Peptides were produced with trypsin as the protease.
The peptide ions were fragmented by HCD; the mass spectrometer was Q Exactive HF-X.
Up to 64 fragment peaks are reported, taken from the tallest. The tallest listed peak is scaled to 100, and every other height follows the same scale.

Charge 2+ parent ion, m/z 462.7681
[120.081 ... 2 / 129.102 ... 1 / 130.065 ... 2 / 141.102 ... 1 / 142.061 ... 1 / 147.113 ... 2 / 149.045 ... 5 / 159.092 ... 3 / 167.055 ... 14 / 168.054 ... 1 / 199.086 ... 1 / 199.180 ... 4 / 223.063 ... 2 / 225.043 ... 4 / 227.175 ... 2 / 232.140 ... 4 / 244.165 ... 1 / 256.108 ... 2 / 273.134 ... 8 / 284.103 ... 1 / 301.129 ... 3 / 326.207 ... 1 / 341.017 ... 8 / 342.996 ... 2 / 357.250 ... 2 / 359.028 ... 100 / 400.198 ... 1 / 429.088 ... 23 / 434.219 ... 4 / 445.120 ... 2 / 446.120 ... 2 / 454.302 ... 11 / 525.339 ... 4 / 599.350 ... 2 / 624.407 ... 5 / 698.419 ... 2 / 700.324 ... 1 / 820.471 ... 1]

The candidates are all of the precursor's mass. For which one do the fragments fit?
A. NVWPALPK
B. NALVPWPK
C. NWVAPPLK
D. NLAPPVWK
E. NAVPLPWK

Choice C, NWVAPPLK.

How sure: 99%
Assigned peaks:
* 129.102 = y1-18
* 147.113 = y1
* 159.092 = Imm-W
* 273.134 = a2
* 284.103 = b2-17
* 301.129 = b2
* 357.250 = y3
* 400.198 = b3
* 454.302 = y4
* 525.339 = y5
* 624.407 = y6